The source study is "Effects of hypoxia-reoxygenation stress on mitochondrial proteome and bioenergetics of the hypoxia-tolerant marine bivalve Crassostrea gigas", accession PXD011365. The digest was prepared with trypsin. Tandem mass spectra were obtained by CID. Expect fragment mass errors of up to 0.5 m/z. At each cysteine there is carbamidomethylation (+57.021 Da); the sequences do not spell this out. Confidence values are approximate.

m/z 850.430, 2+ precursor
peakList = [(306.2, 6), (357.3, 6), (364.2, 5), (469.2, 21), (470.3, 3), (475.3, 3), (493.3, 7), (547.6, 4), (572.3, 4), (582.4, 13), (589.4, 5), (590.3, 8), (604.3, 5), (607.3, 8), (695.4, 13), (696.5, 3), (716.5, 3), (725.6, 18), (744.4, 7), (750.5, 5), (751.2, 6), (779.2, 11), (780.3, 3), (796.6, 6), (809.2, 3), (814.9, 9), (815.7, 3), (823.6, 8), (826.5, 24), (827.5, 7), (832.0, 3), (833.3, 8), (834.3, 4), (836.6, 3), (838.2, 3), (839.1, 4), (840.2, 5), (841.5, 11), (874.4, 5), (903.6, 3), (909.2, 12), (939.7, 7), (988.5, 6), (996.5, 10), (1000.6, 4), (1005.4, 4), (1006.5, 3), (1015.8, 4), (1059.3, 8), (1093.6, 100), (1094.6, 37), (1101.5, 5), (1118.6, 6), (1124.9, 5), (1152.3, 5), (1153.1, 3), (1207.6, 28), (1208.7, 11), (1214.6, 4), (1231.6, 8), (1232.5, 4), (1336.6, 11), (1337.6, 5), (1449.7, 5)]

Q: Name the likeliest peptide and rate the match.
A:
#1 SYLENPGLMLLYMR (prob. 99%)

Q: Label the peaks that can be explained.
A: 306.2 is y2+ | 364.2 is b3+ | 469.2 is y3+ | 475.3 is b4-H2O+ | 493.3 is b4+ | 582.4 is y4+ | 589.4 is b5-H2O+ | 590.3 is b5-NH3+ | 604.3 is y10++ | 607.3 is b5+ | 695.4 is y5+ | 696.5 is y5+ iso1 | 725.6 is y12++ | 744.4 is b7-NH3+ | 826.5 is y6+ | 827.5 is y6+ iso1 | 841.5 is prec-H2O++ | 874.4 is b8+ | 988.5 is b9-NH3+ | 996.5 is y8+ | 1005.4 is b9+ | 1093.6 is y9+ | 1094.6 is y9+ iso1 | 1101.5 is b10-NH3+ | 1118.6 is b10+ | 1207.6 is y10+ | 1208.7 is y10+ iso1 | 1214.6 is b11-NH3+ | 1231.6 is b11+ | 1232.5 is b11+ iso1 | 1336.6 is y11+ | 1337.6 is y11+ iso1 | 1449.7 is y12+